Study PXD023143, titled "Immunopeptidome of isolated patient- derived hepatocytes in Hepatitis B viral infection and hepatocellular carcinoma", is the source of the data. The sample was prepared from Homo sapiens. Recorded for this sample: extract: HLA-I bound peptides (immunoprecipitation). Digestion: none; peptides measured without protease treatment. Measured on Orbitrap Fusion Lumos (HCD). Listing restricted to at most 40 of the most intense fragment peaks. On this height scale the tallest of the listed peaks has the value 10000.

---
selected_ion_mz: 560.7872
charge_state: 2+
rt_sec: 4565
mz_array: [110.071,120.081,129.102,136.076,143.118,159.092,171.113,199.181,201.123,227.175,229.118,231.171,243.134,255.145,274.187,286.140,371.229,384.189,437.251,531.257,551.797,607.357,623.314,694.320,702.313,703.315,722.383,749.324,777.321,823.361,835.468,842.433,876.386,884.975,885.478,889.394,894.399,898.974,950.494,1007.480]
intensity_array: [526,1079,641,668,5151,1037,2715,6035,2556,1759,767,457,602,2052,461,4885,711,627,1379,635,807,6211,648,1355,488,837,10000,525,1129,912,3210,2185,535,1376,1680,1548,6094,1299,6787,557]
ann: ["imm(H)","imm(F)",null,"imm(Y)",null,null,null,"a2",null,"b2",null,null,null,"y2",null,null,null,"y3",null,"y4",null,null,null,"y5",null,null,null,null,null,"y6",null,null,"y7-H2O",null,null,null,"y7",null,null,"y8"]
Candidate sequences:
  LIAEYFEHV - 0.99
Elemental formula: C54H77N11O15 | Calculated monoisotopic mass: 1119.5601 Da | Share of listed intensity explained: 28% | Observed mass: 1119.560 Da
Probable second peptide in the scan: GLDIDGIYRV/2 at m/z 560.80, with 171.113: b2; 274.187: y2; 286.140: b3; 437.251: y3; 607.357: y5; 722.383: y6; 835.468: y7; 950.494: y8